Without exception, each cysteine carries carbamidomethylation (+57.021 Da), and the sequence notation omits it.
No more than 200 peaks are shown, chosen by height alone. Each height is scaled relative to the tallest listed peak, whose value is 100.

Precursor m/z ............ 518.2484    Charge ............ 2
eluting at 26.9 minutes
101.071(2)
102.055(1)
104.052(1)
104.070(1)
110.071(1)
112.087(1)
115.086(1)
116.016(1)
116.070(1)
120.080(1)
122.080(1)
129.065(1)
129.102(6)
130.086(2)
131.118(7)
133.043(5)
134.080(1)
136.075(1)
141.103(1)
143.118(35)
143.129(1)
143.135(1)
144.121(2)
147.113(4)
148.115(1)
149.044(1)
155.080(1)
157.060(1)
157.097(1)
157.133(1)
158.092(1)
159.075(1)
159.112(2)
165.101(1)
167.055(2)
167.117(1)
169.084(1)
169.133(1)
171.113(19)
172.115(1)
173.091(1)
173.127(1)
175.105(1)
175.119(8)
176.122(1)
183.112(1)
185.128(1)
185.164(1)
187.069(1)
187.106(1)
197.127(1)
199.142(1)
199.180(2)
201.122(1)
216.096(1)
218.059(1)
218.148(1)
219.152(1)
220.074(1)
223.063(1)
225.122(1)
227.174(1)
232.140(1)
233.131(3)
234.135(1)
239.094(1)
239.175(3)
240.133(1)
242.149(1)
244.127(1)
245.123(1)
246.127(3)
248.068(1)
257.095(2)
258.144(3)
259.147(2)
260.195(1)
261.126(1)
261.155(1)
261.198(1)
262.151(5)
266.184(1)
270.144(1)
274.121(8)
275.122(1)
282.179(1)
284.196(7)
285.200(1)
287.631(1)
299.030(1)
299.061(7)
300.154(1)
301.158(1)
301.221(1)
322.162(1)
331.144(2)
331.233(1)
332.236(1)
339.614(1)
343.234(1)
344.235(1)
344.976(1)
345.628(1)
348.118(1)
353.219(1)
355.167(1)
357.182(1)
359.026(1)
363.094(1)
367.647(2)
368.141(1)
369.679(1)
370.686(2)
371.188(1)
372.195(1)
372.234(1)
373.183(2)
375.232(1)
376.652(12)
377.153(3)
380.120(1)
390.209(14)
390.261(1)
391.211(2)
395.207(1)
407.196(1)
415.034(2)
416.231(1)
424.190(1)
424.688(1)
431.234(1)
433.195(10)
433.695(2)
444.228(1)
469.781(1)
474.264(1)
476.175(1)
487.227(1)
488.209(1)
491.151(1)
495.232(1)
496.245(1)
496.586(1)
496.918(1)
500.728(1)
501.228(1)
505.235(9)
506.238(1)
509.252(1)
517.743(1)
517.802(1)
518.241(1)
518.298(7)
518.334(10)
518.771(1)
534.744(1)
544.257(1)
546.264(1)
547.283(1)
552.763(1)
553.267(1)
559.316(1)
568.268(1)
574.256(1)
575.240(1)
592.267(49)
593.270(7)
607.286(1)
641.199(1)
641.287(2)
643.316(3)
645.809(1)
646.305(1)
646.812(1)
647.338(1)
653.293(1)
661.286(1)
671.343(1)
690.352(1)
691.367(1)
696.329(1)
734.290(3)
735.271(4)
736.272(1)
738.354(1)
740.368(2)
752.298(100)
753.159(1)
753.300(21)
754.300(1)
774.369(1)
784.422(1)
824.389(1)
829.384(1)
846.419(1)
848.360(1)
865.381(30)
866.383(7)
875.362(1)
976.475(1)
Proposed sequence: GLICSDQSR (99%)
Elemental formula: C40H70N14O16S
Mass error: +0.7 ppm
Matched intensity: 71%
Bond coverage: 7 of 8
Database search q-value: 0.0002
Precursor neutral mass: 1034.482 Da
Order taken from the database: G1-L2
Peak labels: 101.07 -> immonium Q, 112.09 -> immonium R-NH3, 133.04 -> immonium C(cam), 143.12 -> a2+, 144.12 -> a2+ iso1, 158.09 -> y1-NH3+, 171.11 -> b2+, 172.12 -> b2+ iso1, 175.12 -> y1+, 176.12 -> y1+ iso1, 199.18 -> internal-LI-CO, 216.10 -> internal-QS, 220.07 -> internal-CS-CO, 227.17 -> internal-LI, 245.12 -> y2-NH3+, 246.13 -> internal-IC-CO, 248.07 -> internal-CS, 262.15 -> y2+, 266.18 -> b3-H2O+, 274.12 -> internal-IC, 275.12 -> internal-IC iso1, 284.20 -> b3+, 285.20 -> b3+ iso1, 287.63 -> y5-H2O++, 363.09 -> internal-CSD, 367.65 -> y6-H2O++, 368.14 -> y6-NH3++, 372.20 -> y3-H2O+, 373.18 -> y3-NH3+, 376.65 -> y6++, 377.15 -> y6++ iso1, 390.21 -> y3+, 391.21 -> y3+ iso1, 416.23 -> a4+, 424.19 -> y7-H2O++, 424.69 -> y7-H2O++ iso1, 433.20 -> y7++, 433.70 -> y7++ iso1, 444.23 -> b4+, 487.23 -> y4-H2O+, 488.21 -> y4-NH3+, 491.15 -> internal-CSDQ, 505.24 -> y4+, 506.24 -> y4+ iso1, 574.26 -> y5-H2O+, 575.24 -> y5-NH3+, 592.27 -> y5+, 593.27 -> y5+ iso1, 734.29 -> y6-H2O+, 735.27 -> y6-NH3+, 736.27 -> y6-NH3+ iso1, 752.30 -> y6+, 753.30 -> y6+ iso1, 754.30 -> y6+ iso2, 848.36 -> y7-NH3+, 865.38 -> y7+, 866.38 -> y7+ iso1

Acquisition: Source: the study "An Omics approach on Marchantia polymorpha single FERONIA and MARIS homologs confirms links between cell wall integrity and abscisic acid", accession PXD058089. Material from Marchantia polymorpha was analysed. The sample: run type: fraction series; material: thallus with rhizoids; pooled conditions: Tak-1, Tak-2, Mpfer-1, Mpmri-1; extract: strong cation exchange fractionation; fraction: SCX fraction 6. enzyme=trypsin. Setup: Q Exactive Plus, HCD.